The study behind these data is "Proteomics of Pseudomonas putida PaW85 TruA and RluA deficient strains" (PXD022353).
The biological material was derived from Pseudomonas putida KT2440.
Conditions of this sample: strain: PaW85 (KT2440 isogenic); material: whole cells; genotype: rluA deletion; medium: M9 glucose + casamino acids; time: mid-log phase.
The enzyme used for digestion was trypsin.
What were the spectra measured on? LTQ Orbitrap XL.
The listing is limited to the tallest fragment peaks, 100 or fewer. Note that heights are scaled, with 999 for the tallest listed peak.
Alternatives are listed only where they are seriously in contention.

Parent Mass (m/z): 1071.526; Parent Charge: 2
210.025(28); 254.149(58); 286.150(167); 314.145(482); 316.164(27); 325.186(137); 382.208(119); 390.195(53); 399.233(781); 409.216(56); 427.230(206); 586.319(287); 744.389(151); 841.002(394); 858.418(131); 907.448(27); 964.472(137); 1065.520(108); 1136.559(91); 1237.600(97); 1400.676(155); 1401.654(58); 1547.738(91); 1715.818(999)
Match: AGGAGIPAFYTATGYGTPVADGK
Probability: 99%
Lower-ranked matches: none
Mods: none
Molecular formula: C97H144N24O31
Theoretical neutral mass: 2141.0429 Da
Explained intensity: 84%
Bonds covered: 12 of 22
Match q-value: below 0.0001
Taxon: Pseudomonas putida
Neutral mass: 2141.037 Da
Order not fixed by the main ion series: A1-G5, P7-A8, G16-T17, P18-V19, A20-K23
Peak labels: 1715.82 (y17), 399.23 (a6), 314.15 (b5), 586.32 (y6), 427.23 (b6), 286.15 (a5), 1400.68 (y14), 744.39 (y8), 964.47 (y10), 858.42 (y17(2+)), 1065.52 (y11), 1237.60 (y13), 1547.74 (y15), 1136.56 (y12), 409.22 (b6-H2O), 390.20 (y4), 316.16 (internal PAF), 907.45 (y9)